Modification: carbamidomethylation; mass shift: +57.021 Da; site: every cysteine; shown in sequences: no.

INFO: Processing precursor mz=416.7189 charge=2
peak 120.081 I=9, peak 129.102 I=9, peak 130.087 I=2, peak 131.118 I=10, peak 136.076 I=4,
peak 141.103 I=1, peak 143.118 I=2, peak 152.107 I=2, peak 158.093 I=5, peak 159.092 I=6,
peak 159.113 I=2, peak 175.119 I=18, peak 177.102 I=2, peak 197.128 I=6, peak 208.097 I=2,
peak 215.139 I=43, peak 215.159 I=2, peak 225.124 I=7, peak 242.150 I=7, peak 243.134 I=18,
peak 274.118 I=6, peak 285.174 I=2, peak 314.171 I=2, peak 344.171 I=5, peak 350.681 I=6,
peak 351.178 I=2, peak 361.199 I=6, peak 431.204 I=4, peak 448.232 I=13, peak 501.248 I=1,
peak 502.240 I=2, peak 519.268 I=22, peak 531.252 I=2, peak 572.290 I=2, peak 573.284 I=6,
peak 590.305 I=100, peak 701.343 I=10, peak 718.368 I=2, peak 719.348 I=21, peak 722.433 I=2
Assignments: y1-NH3 = 158.093, imm W = 159.092, y1 = 175.119, a2 = 215.139, b2-H2O = 225.124, b2 = 243.134, internal SW = 274.118, b3 = 314.171, y2-NH3 = 344.171, y2 = 361.199, y3-NH3 = 431.204, y3 = 448.232, y4-NH3 = 502.240, y4 = 519.268, y5-H2O = 572.290, y5-NH3 = 573.284, y5 = 590.305, y6-H2O = 701.343, y6 = 719.348
Peptide: LQ[Deamidated]AASWR
Reliability: 99%
Mods: deamidation on Q2
Formula: C37H57N11O11
Precursor mass error: -0.8 ppm
Intensity explained: 79%
From protein: Starch-binding domain-containing protein 1 (STBD1, O95210)
Protein positions: 93-99
Order taken from the database: none

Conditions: Origin (species): Homo sapiens. Peptides were produced with trypsin as the protease. The technique used to fragment the peptides was HCD.